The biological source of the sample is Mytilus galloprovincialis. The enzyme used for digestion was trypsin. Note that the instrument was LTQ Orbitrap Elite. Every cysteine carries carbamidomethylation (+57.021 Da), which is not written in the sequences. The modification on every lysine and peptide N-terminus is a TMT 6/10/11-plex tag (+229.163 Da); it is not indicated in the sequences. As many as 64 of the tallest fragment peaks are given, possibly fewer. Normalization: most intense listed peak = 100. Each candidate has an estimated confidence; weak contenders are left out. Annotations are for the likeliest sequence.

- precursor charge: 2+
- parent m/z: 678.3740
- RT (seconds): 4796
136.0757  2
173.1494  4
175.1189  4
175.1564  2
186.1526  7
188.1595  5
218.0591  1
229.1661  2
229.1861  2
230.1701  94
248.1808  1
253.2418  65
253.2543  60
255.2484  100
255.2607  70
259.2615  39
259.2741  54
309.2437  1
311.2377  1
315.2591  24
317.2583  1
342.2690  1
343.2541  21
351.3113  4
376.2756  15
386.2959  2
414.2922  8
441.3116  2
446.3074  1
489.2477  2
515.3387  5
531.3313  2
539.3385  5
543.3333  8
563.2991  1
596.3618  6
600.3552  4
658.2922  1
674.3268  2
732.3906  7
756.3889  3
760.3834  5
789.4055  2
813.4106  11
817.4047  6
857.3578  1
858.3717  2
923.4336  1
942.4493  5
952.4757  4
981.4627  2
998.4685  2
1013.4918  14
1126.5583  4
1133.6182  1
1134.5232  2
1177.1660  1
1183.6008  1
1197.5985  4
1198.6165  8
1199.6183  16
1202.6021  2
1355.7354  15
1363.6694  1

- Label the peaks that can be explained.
  Y immonium: 136.0757
whole tag: 230.1701
a1: 315.2591
b1: 343.2541
y1: 376.2756
a2: 386.2959
b2: 414.2922
a3: 515.3387
y2: 539.3385
b3: 543.3333
y3: 596.3618
b4: 600.3552
a5: 732.3906
y4: 756.3889
b5: 760.3834
y5: 813.4106
b6: 817.4047
y6: 942.4493
y7: 1013.4918
precursor: 1355.7354

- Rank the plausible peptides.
    IAEGCGYK 99%

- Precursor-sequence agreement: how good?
  The m/z calculates to 678.3733, so the error is +1.0 ppm.

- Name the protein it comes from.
  2-hydroxyacyl-CoA lyase 2 (AM593_06603, A0A3L5TSE4), residues 90 to 97.

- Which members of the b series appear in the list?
  b1, b2, b3, b4, b5 and b6.